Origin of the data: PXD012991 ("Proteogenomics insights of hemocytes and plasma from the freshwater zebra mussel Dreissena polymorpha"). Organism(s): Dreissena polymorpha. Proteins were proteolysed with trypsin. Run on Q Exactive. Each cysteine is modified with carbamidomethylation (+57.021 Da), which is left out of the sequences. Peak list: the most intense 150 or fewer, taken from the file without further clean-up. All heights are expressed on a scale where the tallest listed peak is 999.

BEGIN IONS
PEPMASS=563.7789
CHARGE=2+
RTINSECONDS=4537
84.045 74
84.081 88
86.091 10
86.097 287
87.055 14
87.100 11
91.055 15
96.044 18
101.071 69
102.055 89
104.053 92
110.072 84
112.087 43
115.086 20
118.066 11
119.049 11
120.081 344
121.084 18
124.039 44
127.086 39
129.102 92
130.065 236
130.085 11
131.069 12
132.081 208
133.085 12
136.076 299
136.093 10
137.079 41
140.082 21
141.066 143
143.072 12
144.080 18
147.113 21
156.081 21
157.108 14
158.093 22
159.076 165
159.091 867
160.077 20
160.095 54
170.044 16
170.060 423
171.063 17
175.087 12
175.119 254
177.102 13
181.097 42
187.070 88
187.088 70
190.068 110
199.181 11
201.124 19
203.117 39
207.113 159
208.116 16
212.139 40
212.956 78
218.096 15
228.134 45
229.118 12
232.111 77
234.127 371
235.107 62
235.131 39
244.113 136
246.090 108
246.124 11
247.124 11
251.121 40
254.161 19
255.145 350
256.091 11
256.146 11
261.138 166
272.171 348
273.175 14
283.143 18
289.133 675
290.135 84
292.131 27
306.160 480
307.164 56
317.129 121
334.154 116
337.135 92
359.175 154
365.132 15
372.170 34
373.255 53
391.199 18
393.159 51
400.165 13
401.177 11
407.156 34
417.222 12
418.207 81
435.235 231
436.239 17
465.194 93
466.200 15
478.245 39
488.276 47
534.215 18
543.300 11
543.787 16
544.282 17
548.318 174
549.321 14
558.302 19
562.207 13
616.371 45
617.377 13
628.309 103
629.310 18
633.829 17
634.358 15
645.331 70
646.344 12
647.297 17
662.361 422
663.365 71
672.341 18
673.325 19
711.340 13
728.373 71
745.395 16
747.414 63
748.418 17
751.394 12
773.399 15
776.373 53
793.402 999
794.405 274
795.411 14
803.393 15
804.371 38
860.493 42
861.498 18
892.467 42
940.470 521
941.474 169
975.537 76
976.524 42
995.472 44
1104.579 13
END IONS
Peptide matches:
* WFMNLYPR - very strong
Mods: none
Chemical formula: C55H75N13O11S
Theoretical neutral mass: 1125.5430 Da
Precursor mass error: +0.2 ppm
Backbone bonds with an ion: 7 of 7
From protein: Uncharacterized protein (DPMN_044579, A0A9D4HYY8)
Explained peaks:
86.10 → immonium L/I
87.06 → immonium N
87.10 → immonium L/I 13C
104.05 → immonium M
112.09 → immonium R-NH3
120.08 → immonium F
121.08 → immonium F 13C
136.08 → immonium Y
137.08 → immonium Y 13C
157.11 → y_1-H2O
158.09 → y_1-NH3
159.09 → immonium W
160.10 → immonium W 13C
175.12 → y_1
218.10 → MN-CO internal
228.13 → NL internal
246.09 → MN internal
254.16 → y_2-H2O
255.15 → y_2-NH3
256.15 → y_2-NH3 13C
272.17 → y_2
273.18 → y_2 13C
306.16 → a_2
307.16 → a_2 13C
334.15 → b_2
359.18 → MNL internal
391.20 → NLY internal
393.16 → FMN internal
417.22 → y_3-H2O
418.21 → y_3-NH3
435.24 → y_3
436.24 → y_3 13C
465.19 → b_3
466.20 → b_3 13C
548.32 → y_4
549.32 → y_4 13C
645.33 → y_5-NH3
662.36 → y_5
663.37 → y_5 13C
776.37 → y_6-NH3
793.40 → y_6
794.41 → y_6 13C
795.41 → y_6 13C2
940.47 → y_7
941.47 → y_7 13C